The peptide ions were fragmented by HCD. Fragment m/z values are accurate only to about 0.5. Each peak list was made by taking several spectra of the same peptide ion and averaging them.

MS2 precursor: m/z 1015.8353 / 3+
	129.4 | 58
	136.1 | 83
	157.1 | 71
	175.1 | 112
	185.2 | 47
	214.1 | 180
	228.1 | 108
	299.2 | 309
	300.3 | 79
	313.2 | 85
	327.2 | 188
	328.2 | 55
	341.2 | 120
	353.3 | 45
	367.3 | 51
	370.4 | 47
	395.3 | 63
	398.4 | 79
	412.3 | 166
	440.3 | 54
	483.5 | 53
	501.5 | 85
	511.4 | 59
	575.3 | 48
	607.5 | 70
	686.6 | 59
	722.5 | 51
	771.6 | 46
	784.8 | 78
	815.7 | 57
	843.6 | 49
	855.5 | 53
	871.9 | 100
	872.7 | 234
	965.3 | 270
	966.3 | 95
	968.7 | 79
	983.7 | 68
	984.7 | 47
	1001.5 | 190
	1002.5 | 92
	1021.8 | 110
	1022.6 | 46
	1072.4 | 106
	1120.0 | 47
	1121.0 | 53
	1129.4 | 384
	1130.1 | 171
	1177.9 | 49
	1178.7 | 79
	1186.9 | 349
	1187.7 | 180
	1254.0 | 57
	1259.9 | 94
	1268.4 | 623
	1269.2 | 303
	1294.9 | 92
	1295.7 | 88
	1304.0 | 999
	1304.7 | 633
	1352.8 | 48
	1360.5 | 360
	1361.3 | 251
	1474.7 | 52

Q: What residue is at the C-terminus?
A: It is arginine (R).

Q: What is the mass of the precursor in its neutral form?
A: A neutral mass of 3044.484 Da follows from (m/z − 1.00728) × 3.

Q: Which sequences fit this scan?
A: VGGLIAYDNTLWGGSVAASPDEPLSERDR
Reliability: 99%

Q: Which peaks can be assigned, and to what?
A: y1+ at 175.1 | y4+ at 575.3 | y8+ at 1001.5 | y8++ at 501.5 | y10++ at 607.5 | y16++ at 843.6 | y17++ at 871.9 | y19++ at 1021.8 | y20++ at 1072.4 | y21++ at 1129.4 | y22++ at 1186.9 | y23++ at 1268.4 | y24++ at 1304.0 | y25++ at 1360.5 | b3+ at 214.1 | b4+ at 327.2 | b5+ at 440.3 | b6+ at 511.4 | y7-NH3+ at 855.5 | a4+ at 299.2 | a5+ at 412.3 | y18++ or b20++ at 965.3 | Y immonium at 136.1 | y8+ M+1 at 1002.5

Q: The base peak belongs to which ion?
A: Peak m/z 1304.0 -> y24++: the last 24 residues (AYDNTLWGGSVAASPDEPLSERDR), charge 2+.

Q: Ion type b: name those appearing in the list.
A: b3, b4, b5 and b6.

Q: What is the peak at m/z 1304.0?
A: m/z 1304.0 represents y24++, namely the last 24 residues (AYDNTLWGGSVAASPDEPLSERDR), charge 2+.